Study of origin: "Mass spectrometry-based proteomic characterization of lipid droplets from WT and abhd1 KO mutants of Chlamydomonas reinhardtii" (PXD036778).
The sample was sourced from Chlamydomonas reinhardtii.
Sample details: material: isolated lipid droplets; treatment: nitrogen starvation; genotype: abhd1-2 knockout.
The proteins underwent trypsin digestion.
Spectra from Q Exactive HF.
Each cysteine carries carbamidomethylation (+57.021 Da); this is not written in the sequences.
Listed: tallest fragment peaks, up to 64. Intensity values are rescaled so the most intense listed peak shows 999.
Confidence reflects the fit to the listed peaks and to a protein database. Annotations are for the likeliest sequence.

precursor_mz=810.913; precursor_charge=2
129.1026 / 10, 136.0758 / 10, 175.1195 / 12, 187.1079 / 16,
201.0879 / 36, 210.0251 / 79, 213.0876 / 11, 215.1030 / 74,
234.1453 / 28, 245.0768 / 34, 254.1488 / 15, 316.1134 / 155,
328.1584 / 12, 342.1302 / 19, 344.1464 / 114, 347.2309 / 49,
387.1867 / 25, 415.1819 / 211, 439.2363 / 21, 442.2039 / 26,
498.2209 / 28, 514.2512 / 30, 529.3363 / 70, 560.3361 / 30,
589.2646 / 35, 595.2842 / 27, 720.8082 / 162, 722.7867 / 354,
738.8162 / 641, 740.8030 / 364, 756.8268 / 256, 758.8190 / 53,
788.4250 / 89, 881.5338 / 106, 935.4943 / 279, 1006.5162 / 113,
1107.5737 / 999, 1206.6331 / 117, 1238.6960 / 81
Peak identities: 234.1453 = y2 +SK | 347.2309 = y3 +L | 560.3361 = y5 +NV | 788.4250 = y7 +NN | 935.4943 = y8 +F | 1006.5162 = y9 +A | 1107.5737 = y10 +T | 1206.6331 = y11 +V | 215.1030 = b2 +VD | 344.1464 = b3 +E | 415.1819 = b4 +A | 514.2512 = b5 +V | 129.1026 = y1-H2O | 187.1079 = a2 | 387.1867 = a4 | 201.0879 = internal EA | 245.0768 = internal DE | 316.1134 = internal DEA | 442.2039 = internal NNNV
Putative peptide: VDEAVTAFNNNVLSK
Probability: 0.99
Modified residues: none
Molecular formula: C70H113N19O25
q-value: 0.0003
Protein match: Reticulon-like protein (CHLRE_06g308950v5, A0A2K3DRI8)
Position in protein: 182-196
Taxon: Chlamydomonas reinhardtii
Observed mass: 1619.811 Da
Order not shown by the fragments: V1-D2, N11-V12, S14-K15